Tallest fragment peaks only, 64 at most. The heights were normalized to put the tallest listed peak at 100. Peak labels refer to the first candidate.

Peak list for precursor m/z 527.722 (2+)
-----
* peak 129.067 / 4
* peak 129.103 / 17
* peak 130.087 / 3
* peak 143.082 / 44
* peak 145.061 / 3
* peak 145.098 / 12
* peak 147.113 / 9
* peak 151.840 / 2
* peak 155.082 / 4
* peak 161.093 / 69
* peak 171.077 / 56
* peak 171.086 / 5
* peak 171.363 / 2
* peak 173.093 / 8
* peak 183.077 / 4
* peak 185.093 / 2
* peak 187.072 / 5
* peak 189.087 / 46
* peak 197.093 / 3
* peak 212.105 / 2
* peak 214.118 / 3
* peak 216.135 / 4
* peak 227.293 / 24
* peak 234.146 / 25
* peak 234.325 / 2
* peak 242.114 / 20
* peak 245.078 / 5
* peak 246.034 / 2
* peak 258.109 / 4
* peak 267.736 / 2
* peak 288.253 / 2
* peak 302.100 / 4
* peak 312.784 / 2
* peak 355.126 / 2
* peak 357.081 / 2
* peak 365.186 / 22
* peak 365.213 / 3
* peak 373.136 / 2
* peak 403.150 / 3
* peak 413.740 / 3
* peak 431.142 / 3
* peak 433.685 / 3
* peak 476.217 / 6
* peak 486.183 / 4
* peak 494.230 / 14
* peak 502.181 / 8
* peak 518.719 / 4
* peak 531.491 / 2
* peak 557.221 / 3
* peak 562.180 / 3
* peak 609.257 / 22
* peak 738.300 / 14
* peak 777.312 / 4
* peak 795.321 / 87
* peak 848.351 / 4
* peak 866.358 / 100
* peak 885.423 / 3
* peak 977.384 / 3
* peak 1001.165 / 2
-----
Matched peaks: internal AG at 129.067, y1-H2O at 129.103, y1-NH3 at 130.087, internal TA-CO at 145.098, y1 at 147.113, internal TA-H2O at 155.082, a2 at 161.093, b2-H2O at 171.077, internal TA at 173.093, internal GE at 187.072, b2 at 189.087, y2-H2O at 216.135, y2 at 234.146, b3-H2O at 242.114, internal ED at 245.078, internal AGE at 258.109, internal GED at 302.100, y3 at 365.186, internal AGED at 373.136, internal GEDE at 431.142, y8++ at 433.685, y4-H2O at 476.217, y4 at 494.230, parent-H2O++ at 518.719, y5 at 609.257, y6 at 738.300, y7-H2O at 777.312, y7 at 795.321, y8-H2O at 848.351, y8 at 866.358
Peptide: STAGEDEMSK
Reliability: very high, 99%
PTMs: none
Formula: C40H67N11O20S
Share of listed intensity explained: 80%
Precursor neutral mass: 1053.429 Da

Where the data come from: organism=Arabidopsis thaliana. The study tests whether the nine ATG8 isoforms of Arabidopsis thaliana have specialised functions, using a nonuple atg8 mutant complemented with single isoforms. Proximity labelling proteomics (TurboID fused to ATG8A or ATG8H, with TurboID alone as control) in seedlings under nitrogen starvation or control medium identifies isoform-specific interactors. Experimental condition: strain: Col-0; material: seedlings, 7-day-old; extract: streptavidin pull-down of biotinylated proteins, on-bead trypsin digest. Proteolytic enzyme: trypsin. Which instrument and fragmentation? Orbitrap Exploris 480 and HCD.